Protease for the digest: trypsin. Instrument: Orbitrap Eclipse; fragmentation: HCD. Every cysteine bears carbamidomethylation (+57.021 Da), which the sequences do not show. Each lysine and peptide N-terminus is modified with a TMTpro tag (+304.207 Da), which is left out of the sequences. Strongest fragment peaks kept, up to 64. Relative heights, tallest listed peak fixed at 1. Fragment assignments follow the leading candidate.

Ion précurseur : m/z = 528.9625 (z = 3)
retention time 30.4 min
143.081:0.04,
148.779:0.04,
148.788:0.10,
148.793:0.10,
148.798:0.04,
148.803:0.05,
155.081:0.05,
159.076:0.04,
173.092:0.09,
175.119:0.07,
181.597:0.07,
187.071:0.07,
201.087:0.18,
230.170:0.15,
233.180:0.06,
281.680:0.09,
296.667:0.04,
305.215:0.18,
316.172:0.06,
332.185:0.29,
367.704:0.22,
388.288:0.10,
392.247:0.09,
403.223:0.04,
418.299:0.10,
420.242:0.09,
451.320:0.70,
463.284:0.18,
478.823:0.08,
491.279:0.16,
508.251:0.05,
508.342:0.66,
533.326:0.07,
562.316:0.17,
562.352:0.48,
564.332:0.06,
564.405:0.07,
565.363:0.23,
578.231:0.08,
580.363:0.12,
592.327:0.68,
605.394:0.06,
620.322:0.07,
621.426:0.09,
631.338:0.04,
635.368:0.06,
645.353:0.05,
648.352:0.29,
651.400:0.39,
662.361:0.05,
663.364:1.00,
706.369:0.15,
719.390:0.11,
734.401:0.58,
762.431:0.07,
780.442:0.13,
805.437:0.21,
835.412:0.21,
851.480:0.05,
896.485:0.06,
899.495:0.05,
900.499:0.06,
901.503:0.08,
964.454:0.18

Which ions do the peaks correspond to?
305.215 -> whole tag | 392.247 -> a1 | 420.242 -> b1 | 451.320 -> y1 | 463.284 -> a2 | 491.279 -> b2 | 508.342 -> y2 | 562.316 -> b3 | 621.426 -> y3 | 631.338 -> b4-H2O | 706.369 -> b5 | 835.412 -> b6 | 964.454 -> b7

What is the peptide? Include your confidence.
DAASGEEIGK
Match confidence: 99%

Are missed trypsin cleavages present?
None.